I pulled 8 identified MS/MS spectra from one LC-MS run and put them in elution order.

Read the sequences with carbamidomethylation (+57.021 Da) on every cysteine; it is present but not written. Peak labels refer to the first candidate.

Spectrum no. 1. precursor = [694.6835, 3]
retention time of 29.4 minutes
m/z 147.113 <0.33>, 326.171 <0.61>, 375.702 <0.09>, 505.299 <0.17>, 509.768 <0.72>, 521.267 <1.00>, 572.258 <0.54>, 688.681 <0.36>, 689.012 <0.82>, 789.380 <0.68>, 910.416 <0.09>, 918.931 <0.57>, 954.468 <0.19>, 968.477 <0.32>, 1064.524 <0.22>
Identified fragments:
689.012 parent-NH3³⁺
509.768 y10²⁺
789.380 b15²⁺
326.171 b6²⁺
918.931 b18²⁺
688.681 parent-H2O³⁺
147.113 y1
968.477 b19²⁺
1064.524 b10
505.299 y5
375.702 b7²⁺
Best match: ARGTQHVAQDAGNRDTGTVK 0.90
Mods: none; Formula: C83H140N32O31; Matched intensity: 73%

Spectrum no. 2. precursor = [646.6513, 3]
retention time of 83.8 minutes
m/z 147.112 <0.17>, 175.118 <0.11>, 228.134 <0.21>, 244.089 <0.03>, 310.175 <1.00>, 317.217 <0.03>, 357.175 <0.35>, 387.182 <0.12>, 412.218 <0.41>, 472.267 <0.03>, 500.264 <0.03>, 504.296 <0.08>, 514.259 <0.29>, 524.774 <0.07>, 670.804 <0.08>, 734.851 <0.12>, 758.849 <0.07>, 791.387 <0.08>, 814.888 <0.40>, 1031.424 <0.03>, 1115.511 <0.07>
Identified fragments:
310.175 y2
412.218 y6²⁺
814.888 b14²⁺
357.175 b3
514.259 internal DIRE
228.134 b2
147.112 y1
734.851 y12²⁺
791.387 y13²⁺
670.804 y11²⁺
1115.511 b10
Best match: INELKESDADIREDYK 0.90
Mods: none; Formula: C82H132N22O32; Matched intensity: 84%

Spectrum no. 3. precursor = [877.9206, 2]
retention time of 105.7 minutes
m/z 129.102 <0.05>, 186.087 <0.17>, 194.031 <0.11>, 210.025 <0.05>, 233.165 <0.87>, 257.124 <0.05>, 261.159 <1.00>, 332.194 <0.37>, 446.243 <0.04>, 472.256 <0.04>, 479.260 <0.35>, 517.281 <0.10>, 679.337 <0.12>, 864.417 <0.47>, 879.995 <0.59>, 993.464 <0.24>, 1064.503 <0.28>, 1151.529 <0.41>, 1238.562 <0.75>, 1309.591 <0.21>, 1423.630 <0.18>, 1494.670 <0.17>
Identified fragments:
261.159 b2
233.165 a2
1238.562 y12
864.417 y8
1151.529 y11
332.194 b3
479.260 y4
1064.503 y10
993.464 y9
1309.591 y13
1423.630 b14
1494.670 b15
186.087 internal AN
679.337 y6
517.281 b5
257.124 internal ANA
129.102 y1-H2O
446.243 b4
Best match: FLANASSAEGQAEFANK 0.99
Mods: none; Formula: C76H115N21O27; Matched intensity: 88%

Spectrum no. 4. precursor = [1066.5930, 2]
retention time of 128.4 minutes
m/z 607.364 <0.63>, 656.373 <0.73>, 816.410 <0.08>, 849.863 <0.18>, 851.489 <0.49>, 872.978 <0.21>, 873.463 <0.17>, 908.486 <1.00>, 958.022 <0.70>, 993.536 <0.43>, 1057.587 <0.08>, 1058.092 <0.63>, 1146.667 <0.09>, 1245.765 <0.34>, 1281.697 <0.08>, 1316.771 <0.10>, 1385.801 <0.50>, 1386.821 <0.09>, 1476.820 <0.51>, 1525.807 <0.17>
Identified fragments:
908.486 b17²⁺
656.373 y7
958.022 b18²⁺
1058.092 parent-NH3²⁺
607.364 b5
1476.820 b13
851.489 b7
993.536 b19²⁺
1245.765 b11
872.978 b16²⁺
1525.807 y15
1316.771 b12
1146.667 b10
1057.587 parent-H2O²⁺
1281.697 y13
816.410 y8
Best match: RLLSHPFPVVVACPGNAVAK 0.99
Mods: only the fixed ones; Formula: C97H158N28O24S; Matched intensity: 87%

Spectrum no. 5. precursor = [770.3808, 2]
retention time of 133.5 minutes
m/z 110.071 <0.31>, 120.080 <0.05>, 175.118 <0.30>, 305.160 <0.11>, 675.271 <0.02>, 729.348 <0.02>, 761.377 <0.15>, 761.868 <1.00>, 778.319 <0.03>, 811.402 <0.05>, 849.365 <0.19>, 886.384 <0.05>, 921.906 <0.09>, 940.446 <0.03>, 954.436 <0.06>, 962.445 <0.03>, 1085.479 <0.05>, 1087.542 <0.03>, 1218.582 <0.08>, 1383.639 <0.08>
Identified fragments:
761.868 parent-NH3²⁺
175.118 y1
761.377 parent-H2O²⁺
305.160 y2-NH3
1383.639 y12
1218.582 b11
811.402 y7
120.080 imm. F
940.446 y8
1087.542 b10
729.348 b6
Best match: RISNEESISAMFR 0.99
Mods: none; Formula: C64H106N20O22S; Matched intensity: 70%

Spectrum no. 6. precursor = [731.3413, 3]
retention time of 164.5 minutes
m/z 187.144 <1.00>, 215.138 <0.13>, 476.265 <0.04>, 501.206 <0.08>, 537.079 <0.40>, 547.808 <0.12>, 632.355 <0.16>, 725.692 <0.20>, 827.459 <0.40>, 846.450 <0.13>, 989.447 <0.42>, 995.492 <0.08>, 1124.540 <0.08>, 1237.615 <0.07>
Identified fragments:
187.144 a2
989.447 y17²⁺
632.355 y6
215.138 b2
1124.540 y10
995.492 y9
1237.615 y11
476.265 y4
Best match: TLDECQAHLETFDGVMLGR 0.90
Mods: only the fixed ones; Formula: C92H146N26O32S2; Matched intensity: 60%

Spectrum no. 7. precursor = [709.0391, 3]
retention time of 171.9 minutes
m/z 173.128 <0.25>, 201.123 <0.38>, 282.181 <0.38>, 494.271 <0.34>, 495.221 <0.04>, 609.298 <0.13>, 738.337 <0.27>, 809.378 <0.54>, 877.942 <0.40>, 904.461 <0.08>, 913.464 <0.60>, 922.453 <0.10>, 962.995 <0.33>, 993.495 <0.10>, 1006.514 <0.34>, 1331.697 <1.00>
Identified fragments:
1331.697 y12
913.464 y17²⁺
809.378 y7
877.942 y16²⁺
282.181 b3-H2O
201.123 b2
1006.514 y19²⁺
494.271 y4
962.995 y18²⁺
738.337 y6
173.128 a2
609.298 y5
922.453 y8
993.495 y9
904.461 y8-H2O
Best match: LSVASQAHPLQALAEDYVGR 0.99
Mods: none; Formula: C93H149N27O30; Matched intensity: 99%

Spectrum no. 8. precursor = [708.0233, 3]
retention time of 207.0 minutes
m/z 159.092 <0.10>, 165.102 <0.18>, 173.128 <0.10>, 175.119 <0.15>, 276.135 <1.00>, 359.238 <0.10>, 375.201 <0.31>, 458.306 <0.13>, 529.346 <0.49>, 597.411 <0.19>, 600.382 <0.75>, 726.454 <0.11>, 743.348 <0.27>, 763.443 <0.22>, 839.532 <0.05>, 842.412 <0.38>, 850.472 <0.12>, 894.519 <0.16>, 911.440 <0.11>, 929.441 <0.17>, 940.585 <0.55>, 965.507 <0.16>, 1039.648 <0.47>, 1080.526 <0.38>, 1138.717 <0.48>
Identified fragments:
600.382 y6
529.346 y5
842.412 b7
1080.526 y10
743.348 b6
763.443 y7
929.441 b8
965.507 y9
175.119 y1
458.306 y4
850.472 y8
911.440 b8-H2O
359.238 y3
159.092 imm. W
Best match: DVRGEWVSLDDSYAAVLAR 0.99
Mods: none; Formula: C93H144N26O31; Matched intensity: 49%

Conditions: The sample under study is from Pseudomonas putida KT2440. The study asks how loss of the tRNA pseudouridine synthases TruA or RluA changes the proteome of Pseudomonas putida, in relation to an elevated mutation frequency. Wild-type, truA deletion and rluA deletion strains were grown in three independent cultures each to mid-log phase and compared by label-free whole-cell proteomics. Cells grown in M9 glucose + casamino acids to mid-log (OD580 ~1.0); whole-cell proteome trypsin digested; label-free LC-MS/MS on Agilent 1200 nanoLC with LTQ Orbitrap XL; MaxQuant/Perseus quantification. Experimental condition: strain: PaW85 (KT2440 isogenic); material: whole cells; genotype: wild type; medium: M9 glucose + casamino acids; time: mid-log phase. Protease: trypsin. Mass spectrometer used: LTQ Orbitrap XL.